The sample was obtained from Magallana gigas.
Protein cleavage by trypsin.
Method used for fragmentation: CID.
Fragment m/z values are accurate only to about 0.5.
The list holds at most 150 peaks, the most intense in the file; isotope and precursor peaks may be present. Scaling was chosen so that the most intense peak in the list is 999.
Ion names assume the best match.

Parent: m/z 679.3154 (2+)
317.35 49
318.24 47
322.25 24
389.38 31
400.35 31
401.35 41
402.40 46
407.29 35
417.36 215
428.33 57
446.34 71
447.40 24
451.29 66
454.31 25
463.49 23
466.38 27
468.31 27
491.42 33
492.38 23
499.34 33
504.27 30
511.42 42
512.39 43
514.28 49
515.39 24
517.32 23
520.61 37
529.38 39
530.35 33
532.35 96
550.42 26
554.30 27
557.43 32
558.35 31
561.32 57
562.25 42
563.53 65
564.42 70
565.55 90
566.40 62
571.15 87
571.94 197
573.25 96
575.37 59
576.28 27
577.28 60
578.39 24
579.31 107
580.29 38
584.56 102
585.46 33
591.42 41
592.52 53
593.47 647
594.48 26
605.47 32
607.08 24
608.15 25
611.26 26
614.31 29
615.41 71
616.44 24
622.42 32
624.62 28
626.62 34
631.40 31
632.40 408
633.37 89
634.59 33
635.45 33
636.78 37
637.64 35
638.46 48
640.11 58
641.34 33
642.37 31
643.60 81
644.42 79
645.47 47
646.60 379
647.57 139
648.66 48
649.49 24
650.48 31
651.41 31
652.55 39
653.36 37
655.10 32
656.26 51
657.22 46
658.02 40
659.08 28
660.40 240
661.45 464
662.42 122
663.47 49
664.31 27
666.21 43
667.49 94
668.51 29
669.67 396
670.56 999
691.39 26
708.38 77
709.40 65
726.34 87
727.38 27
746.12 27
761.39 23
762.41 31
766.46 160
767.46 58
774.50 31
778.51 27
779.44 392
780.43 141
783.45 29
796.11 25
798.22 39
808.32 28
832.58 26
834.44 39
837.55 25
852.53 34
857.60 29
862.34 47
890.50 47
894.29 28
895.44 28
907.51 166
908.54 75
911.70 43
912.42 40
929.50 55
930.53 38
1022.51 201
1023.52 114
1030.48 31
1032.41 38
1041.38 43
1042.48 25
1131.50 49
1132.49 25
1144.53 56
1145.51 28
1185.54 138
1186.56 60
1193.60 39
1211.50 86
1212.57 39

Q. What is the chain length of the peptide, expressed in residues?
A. Residues: 12.

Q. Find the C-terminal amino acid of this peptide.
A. Lysine, symbol K.

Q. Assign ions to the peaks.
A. y3 = 317.35, y4 = 446.34, y5 = 575.37, y6 = 632.40, y7 = 779.44, y8 = 907.51, y9 = 1022.51, y10 = 1185.54, y10²⁺ = 593.47, b4 = 451.29, b5 = 579.31, b6 = 726.34, b7 = 783.45, b8 = 912.42, b9 = 1041.38, b11 = 1211.50, y4-H2O = 428.33, y6-H2O = 614.31, y7-H2O = 761.39, y8-NH3 = 890.50, b5-H2O = 561.32, b6-H2O = 708.38, b11-H2O = 1193.60, precursor-H2O²⁺ = 670.56, y4 13C = 447.40, y5 13C = 576.28, b5 13C = 580.29, y6 13C = 633.37, b6 13C = 727.38, y7 13C = 780.43, y8 13C = 908.54, y9 13C = 1023.52, b9 13C = 1042.48, y10 13C = 1186.56, b11 13C = 1212.57

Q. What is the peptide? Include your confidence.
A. ATYDQFGEEGLK, probability 99%